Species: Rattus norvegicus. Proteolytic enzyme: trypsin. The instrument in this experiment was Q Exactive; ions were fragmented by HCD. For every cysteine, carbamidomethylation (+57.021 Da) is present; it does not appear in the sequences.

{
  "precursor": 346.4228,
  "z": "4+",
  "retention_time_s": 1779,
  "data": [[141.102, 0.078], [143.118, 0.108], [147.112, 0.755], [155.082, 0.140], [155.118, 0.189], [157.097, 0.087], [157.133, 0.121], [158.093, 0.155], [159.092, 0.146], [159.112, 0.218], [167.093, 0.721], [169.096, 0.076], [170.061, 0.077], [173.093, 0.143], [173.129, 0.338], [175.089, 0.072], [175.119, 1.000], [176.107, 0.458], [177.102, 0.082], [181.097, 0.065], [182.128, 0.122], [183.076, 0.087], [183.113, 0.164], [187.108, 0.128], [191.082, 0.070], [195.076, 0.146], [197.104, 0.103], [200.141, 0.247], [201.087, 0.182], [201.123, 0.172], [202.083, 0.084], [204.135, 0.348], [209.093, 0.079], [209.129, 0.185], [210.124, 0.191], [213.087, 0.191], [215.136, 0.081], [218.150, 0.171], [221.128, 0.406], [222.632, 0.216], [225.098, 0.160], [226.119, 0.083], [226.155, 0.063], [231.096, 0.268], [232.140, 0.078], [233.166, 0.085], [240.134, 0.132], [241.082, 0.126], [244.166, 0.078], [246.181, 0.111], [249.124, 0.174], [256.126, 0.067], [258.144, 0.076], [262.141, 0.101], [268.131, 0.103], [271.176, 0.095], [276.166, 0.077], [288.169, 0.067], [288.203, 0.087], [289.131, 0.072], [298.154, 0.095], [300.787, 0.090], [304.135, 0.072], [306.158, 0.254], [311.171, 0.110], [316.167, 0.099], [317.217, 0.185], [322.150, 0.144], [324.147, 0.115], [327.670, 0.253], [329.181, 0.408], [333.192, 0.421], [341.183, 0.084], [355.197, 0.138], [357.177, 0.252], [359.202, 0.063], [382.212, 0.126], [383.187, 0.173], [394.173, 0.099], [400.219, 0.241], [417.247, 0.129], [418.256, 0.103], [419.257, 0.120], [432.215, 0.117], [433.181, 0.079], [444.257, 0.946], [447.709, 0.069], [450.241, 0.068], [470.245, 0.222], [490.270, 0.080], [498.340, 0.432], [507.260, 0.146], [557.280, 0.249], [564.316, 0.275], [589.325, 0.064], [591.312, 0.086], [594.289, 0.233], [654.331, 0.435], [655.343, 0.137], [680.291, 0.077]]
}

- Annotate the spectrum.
  147.112 y1 +K
333.192 y2 +W
470.245 y3 +H
557.280 y4 +S
654.331 y5 +P
327.670 y5++
200.141 b2 +AK
329.181 b3 +E
400.219 b4 +A
316.167 y2-NH3
447.709 y7-H2O++
182.128 b2-H2O
183.113 b2-NH3
311.171 b3-H2O
382.212 b4-H2O
383.187 b4-NH3
322.150 int PSH
159.092 immonium W

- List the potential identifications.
  1. AKEAAEEPSHWK [near certain, 99%]

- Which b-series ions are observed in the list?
  b2, b3 and b4.